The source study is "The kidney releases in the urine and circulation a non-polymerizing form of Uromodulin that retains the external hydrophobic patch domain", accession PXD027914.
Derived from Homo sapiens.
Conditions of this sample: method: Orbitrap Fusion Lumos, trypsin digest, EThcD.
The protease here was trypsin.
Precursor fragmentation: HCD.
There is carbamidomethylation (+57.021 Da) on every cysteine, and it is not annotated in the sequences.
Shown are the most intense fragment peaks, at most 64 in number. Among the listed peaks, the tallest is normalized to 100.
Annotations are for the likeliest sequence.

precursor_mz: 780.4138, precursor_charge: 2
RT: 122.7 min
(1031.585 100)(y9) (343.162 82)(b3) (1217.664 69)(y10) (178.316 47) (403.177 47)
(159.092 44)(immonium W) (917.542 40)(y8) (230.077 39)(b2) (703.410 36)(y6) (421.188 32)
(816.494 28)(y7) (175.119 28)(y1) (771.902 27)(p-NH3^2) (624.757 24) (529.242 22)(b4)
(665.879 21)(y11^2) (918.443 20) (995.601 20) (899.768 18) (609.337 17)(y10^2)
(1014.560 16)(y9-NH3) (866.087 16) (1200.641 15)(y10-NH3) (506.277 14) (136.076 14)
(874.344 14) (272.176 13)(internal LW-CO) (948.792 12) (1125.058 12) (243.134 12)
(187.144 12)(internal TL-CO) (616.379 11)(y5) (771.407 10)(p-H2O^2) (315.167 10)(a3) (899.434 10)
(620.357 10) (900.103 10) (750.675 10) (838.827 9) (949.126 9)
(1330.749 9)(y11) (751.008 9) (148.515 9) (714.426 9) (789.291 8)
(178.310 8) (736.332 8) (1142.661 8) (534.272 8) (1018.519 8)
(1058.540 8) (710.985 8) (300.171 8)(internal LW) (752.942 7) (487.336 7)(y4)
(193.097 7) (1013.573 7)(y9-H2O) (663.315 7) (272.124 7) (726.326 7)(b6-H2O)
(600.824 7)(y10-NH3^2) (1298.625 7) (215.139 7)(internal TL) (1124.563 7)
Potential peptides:
1. NDLWNTLSEALKR (0.99)
Theoretical neutral mass: 1558.8104 Da | Explained intensity: 58% | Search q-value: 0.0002 | Organism: Homo sapiens | Precursor neutral mass: 1558.813 Da | Stretches of unproven order: N1-D2, A10-K12